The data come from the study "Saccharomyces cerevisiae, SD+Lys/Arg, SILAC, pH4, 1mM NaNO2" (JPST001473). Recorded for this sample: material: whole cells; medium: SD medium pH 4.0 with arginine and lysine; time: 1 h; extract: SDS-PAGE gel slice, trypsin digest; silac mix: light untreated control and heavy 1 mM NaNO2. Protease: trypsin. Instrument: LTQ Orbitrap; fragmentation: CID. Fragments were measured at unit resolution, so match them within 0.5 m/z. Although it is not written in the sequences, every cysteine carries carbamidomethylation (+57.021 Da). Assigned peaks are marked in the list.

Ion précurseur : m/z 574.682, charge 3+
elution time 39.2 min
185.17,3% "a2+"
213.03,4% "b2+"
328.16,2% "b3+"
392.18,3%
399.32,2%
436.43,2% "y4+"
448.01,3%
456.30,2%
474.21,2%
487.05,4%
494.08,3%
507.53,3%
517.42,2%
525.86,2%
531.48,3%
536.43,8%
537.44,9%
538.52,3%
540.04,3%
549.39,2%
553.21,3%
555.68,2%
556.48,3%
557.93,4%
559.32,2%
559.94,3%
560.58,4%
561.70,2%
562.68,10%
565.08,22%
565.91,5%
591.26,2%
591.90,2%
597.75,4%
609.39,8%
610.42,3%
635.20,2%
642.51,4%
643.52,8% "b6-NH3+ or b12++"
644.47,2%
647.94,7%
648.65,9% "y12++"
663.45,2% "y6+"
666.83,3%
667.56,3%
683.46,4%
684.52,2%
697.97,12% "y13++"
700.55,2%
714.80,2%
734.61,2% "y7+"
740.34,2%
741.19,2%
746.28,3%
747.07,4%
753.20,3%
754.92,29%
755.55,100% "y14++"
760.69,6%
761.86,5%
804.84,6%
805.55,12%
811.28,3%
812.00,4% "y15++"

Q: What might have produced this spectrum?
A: VLDVTK(+4)EAQANLLTAK(+4), 0.99

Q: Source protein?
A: DNA-directed RNA polymerase II subunit RPB1 (RPO21, P04050), residues 690 to 705.